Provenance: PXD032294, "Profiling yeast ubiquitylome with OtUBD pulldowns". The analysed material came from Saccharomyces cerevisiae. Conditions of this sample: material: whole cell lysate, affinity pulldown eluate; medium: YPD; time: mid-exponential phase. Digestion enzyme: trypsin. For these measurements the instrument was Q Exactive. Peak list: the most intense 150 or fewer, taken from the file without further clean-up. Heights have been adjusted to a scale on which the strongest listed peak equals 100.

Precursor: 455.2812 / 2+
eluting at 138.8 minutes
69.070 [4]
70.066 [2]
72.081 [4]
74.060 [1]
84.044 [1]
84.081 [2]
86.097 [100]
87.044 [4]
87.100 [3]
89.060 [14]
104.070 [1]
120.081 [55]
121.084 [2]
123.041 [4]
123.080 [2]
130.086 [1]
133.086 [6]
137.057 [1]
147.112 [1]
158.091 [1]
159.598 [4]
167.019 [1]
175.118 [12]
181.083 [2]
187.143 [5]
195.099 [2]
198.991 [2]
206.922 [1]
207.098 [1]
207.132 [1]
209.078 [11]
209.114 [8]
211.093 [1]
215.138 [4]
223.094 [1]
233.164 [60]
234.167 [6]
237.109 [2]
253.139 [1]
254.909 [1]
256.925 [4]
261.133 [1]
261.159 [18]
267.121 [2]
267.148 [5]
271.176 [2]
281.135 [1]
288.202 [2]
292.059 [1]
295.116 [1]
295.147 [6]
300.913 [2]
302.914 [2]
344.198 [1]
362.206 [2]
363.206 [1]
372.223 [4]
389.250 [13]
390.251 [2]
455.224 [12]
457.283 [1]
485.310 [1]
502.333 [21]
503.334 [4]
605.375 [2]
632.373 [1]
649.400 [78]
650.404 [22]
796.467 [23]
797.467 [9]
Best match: IFFITIR (99%)
Elemental formula: C46H72N10O9
Explained intensity: 78%
Backbone bonds with an ion: 6 of 6
Source protein: Nucleoporin NUP133 (NUP133, P36161)
Position in protein: 228-234
Taxon: Saccharomyces cerevisiae
Neutral mass: 908.548 Da
Stretches of unproven order: none
Peaks accounted for:
mz,ion
74.060,imm(T)
86.097,imm(L/I)
87.100,imm(L/I) iso1
120.081,imm(F)
121.084,imm(F) iso1
158.091,y(1)-NH3
175.118,y(1)
187.143,int(IT-CO)
215.138,int(IT)
233.164,a(2)
234.167,a(2) iso1
261.159,b(2)
271.176,y(2)-NH3
288.202,y(2)
344.198,int(FIT-H2O)
362.206,int(FIT)
372.223,y(3)-NH3
389.250,y(3)
390.251,y(3) iso1
485.310,y(4)-NH3
502.333,y(4)
503.334,y(4) iso1
632.373,y(5)-NH3
649.400,y(5)
650.404,y(5) iso1
796.467,y(6)
797.467,y(6) iso1